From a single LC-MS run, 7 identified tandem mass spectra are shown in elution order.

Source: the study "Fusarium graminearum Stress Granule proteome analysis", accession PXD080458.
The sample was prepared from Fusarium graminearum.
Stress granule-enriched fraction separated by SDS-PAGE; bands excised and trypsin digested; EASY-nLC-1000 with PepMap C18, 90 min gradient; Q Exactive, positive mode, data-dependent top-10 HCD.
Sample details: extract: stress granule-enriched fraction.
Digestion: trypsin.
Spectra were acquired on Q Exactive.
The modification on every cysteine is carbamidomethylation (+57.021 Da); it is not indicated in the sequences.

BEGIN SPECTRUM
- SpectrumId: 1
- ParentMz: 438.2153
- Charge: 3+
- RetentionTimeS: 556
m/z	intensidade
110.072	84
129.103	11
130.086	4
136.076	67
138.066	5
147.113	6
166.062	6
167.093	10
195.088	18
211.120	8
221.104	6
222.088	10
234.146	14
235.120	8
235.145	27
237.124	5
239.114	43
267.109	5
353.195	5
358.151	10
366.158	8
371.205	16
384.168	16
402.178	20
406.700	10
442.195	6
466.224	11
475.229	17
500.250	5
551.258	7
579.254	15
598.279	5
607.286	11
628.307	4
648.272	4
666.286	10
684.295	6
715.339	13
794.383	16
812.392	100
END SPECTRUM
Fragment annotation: 147.113 (y1) | 234.146 (y2) | 371.205 (y3) | 500.250 (y4) | 628.307 (y5) | 715.339 (y6) | 812.392 (y7) | 406.700 (y7(2+)) | 475.229 (y8(2+)) | 607.286 (y10(2+)) | 129.103 (y1-18) | 130.086 (y1-17) | 353.195 (y3-18) | 794.383 (y7-18) | 466.224 (y8-18(2+)) | 598.279 (y10-18(2+)) | 235.145 (a2) | 211.120 (int. TH-28) | 221.104 (int. TH-18) | 235.120 (int. HP) | 239.114 (int. TH) | 267.109 (int. EH) | 384.168 (int. YTH-18) | 402.178 (int. YTH) | 442.195 (int. PSQE) | 579.254 (int. PSQEH) | 666.286 (int. PSQEHS) | 110.072 (imm(H)) | 136.076 (imm(Y))
Assignment: VYTHPSQEHSK (near certain)
Elemental formula: C57H85N17O19; Calculated mass: 1311.6208 Da; Explained intensity: 86%; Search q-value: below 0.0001

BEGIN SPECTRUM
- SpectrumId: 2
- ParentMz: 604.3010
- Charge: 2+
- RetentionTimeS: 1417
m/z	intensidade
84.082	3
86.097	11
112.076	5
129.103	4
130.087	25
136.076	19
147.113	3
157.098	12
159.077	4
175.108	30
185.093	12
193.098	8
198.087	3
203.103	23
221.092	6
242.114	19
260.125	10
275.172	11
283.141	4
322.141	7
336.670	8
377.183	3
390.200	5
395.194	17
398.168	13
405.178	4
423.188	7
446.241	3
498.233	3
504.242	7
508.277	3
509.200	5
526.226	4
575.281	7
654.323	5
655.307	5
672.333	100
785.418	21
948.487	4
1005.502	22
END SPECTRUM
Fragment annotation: 147.113 (y1) | 275.172 (y3) | 390.200 (y4) | 504.242 (y5) | 575.281 (y6) | 672.333 (y7) | 336.670 (y7(2+)) | 785.418 (y8) | 948.487 (y9) | 1005.502 (y10) | 203.103 (b2) | 260.125 (b3) | 423.188 (b4) | 129.103 (y1-18) | 130.087 (y1-17) | 654.323 (y7-18) | 655.307 (y7-17) | 185.093 (b2-18) | 242.114 (b3-18) | 405.178 (b4-18) | 175.108 (a2) | 395.194 (a4) | 159.077 (int. TG) | 193.098 (int. GY-28) | 221.092 (int. GY) | 283.141 (int. PAN) | 322.141 (int. TGY) | 398.168 (int. PAND) | 526.226 (int. PANDGA) | 84.082 (imm(K-17)) | 86.097 (imm(L/I)) | 136.076 (imm(Y))
Assignment: TTGYLPANDGAK (near certain)
Elemental formula: C52H82N14O19; Calculated mass: 1206.5881 Da; Explained intensity: 92%; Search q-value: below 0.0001

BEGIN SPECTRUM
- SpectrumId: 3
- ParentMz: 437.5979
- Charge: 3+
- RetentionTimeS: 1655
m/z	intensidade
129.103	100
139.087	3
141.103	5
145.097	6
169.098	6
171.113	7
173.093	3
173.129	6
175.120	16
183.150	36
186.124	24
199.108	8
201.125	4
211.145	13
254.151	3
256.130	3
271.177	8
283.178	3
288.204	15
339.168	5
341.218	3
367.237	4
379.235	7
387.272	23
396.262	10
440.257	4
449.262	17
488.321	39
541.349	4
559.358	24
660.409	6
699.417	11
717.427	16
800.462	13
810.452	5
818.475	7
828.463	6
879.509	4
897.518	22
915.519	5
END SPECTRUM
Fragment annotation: 175.120 (y1) | 288.204 (y2) | 387.272 (y3) | 488.321 (y4) | 559.358 (y5) | 660.409 (y6) | 717.427 (y7) | 818.475 (y8) | 186.124 (b2) | 283.178 (b3) | 396.262 (b4) | 271.177 (y2-17) | 541.349 (y5-18) | 699.417 (y7-18) | 800.462 (y8-18) | 897.518 (y9-18) | 449.262 (y9-18(2+)) | 169.098 (b2-17) | 379.235 (b4-17) | 145.097 (int. TA-28) | 171.113 (int. PT-28) | 173.093 (int. TA) | 173.129 (int. TV-28) | 183.150 (int. PL-28) | 199.108 (int. PT) | 201.125 (int. TV) | 211.145 (int. PL) | 256.130 (int. PTG)
Assignment: GKPLPTGTATVIR (near certain)
Elemental formula: C58H103N17O17; Calculated mass: 1309.7718 Da; Explained intensity: 71%; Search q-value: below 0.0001

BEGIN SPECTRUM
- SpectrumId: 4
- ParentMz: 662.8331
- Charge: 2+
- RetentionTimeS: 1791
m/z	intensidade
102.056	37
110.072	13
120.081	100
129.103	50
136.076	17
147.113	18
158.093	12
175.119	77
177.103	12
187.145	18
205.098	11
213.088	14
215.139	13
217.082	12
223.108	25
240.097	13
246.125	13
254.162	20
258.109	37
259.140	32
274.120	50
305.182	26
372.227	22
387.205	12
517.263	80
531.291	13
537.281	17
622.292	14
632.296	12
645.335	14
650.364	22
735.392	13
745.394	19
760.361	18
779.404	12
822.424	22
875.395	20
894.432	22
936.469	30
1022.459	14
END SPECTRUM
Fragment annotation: 147.113 (y1) | 735.392 (y7) | 822.424 (y8) | 936.469 (y9) | 129.103 (y1-18) | 258.109 (b3-18)
Assignment: SSTLNSLTDATSK (very likely)
Elemental formula: C53H93N15O24; Calculated mass: 1323.6518 Da; Explained intensity: 17%; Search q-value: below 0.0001

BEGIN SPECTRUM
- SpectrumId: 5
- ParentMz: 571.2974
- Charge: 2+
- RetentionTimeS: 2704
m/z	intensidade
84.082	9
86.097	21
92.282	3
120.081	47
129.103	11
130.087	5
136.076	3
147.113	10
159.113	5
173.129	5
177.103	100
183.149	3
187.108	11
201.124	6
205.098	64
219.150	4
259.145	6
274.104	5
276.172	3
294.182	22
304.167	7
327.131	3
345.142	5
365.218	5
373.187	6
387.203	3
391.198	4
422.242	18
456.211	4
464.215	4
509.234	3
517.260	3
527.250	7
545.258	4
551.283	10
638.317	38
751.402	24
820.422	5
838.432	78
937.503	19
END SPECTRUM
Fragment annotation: 147.113 (y1) | 294.182 (y2) | 365.218 (y3) | 422.242 (y4) | 551.283 (y5) | 638.317 (y6) | 751.402 (y7) | 838.432 (y8) | 937.503 (y9) | 205.098 (b2) | 304.167 (b3) | 391.198 (b4) | 129.103 (y1-18) | 130.087 (y1-17) | 820.422 (y8-18) | 373.187 (b4-18) | 177.103 (a2) | 276.172 (a3) | 159.113 (int. VS-28) | 173.129 (int. SL-28) | 187.108 (int. VS) | 201.124 (int. SL) | 274.104 (int. SEG) | 345.142 (int. SEGA) | 84.082 (imm(K-17)) | 86.097 (imm(L/I)) | 120.081 (imm(F))
Assignment: GFVSLSEGAFK (near certain)
Elemental formula: C53H80N12O16; Calculated mass: 1140.5815 Da; Explained intensity: 92%; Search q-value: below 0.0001

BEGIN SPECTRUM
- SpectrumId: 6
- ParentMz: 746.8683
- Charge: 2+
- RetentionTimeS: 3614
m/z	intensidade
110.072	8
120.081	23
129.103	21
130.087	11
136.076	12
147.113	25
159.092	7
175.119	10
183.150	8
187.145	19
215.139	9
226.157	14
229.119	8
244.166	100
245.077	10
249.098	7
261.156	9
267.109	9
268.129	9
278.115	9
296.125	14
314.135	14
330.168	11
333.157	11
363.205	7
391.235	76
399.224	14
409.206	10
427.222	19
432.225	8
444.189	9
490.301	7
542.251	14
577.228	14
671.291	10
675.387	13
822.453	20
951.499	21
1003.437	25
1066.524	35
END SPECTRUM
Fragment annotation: 147.113 (y1) | 244.166 (y2) | 391.235 (y3) | 490.301 (y4) | 675.387 (y6) | 822.453 (y7) | 951.499 (y8) | 1066.524 (y9) | 314.135 (b3) | 427.222 (b4) | 542.251 (b5) | 671.291 (b6) | 1003.437 (b9) | 129.103 (y1-18) | 130.087 (y1-17) | 226.157 (y2-18) | 296.125 (b3-18) | 409.206 (b4-18) | 399.224 (a4) | 187.145 (int. TL-28) | 215.139 (int. TL) | 229.119 (int. LD) | 245.077 (int. DE) | 330.168 (int. TLD) | 333.157 (int. FNA) | 432.225 (int. FNAV) | 120.081 (imm(F))
Assignment: (pyro)-QTTLDEFNAVFPK (near certain)
Elemental formula: C69H101N15O22; Calculated mass: 1491.7246 Da; Explained intensity: 83%; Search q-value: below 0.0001

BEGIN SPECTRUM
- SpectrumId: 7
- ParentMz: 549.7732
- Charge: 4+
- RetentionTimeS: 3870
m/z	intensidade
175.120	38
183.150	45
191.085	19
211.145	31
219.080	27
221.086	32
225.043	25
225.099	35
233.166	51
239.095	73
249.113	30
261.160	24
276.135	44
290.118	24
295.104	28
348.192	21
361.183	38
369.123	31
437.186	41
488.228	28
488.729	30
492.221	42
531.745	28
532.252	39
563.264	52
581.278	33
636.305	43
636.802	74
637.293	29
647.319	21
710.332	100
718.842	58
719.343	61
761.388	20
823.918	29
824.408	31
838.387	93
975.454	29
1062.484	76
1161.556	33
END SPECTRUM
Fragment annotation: 175.120 (y1) | 361.183 (y3) | 492.221 (y4) | 563.264 (y5) | 710.332 (y6) | 838.387 (y7) | 975.454 (y8) | 488.228 (y8(2+)) | 1062.484 (y9) | 531.745 (y9(2+)) | 1161.556 (y10) | 581.278 (y10(2+)) | 718.842 (y12(2+)) | 823.918 (y14(2+)) | 261.160 (b2) | 348.192 (b3) | 647.319 (b6) | 636.305 (y11-18(2+)) | 636.802 (y11-17(2+)) | 532.252 (b5-18) | 233.166 (a2) | 183.150 (int. PL-28) | 191.085 (int. SM-28) | 211.145 (int. PL) | 219.080 (int. SM) | 225.099 (int. SH) | 276.135 (int. FQ) | 290.118 (int. SMA) | 437.186 (int. FSMA) | 488.729 (y8(2+) iso1) | 719.343 (y12(2+) iso1)
Assignment: IFSMAPLFQVSHQFAMGER (near certain)
Elemental formula: C100H150N26O26S2; Calculated mass: 2195.0656 Da; Explained intensity: 81%; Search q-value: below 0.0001